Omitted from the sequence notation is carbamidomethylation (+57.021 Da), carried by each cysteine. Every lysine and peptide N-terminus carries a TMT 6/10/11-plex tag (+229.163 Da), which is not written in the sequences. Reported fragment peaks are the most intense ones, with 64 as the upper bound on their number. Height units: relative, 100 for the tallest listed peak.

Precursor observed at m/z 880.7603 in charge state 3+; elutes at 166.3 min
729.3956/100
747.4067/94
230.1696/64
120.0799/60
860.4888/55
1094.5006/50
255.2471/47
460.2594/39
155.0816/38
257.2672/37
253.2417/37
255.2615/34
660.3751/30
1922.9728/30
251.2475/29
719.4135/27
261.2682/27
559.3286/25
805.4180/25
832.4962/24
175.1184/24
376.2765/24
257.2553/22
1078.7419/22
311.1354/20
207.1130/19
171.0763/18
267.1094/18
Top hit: ETVTSIPGSSFFSSDESFAM[Oxidation]IR - probable
Formula: C113[13C]4H179N26[15N]O40S
Theoretical neutral mass: 2639.2628 Da
Bond coverage: 6 of 21
Source protein: Succinyl-CoA:3-ketoacid-coenzyme A transferase (MGAL_10B079611, A0A8B6FUS2)
Location: 371-392
Species: Mytilus galloprovincialis
Order taken from the database: E1-T2, P7-I21
Peak identities: 120.0799 [imm(F)]; 155.0816 [internal PG]; 175.1184 [y(1)]; 230.1696 [whole tag]; 460.2594 [b(2)]; 559.3286 [b(3)]; 660.3751 [b(4)]; 719.4135 [a(5)]; 729.3956 [b(5)-H2O]; 747.4067 [b(5)]; 805.4180 [y(7)-CH4SO]; 832.4962 [a(6)]; 860.4888 [b(6)]

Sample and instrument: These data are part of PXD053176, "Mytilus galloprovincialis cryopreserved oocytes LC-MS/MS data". The sample was prepared from Mytilus galloprovincialis. Experimental condition: material: oocytes; multiplexed conditions: seawater control, DMSO 1.5 M, ethylene glycol 1.5 M, each cryoprotectant with flash freezing or monitored slow freezing; fraction: 5. Proteins were cut into peptides with trypsin. Measured on LTQ Orbitrap Elite.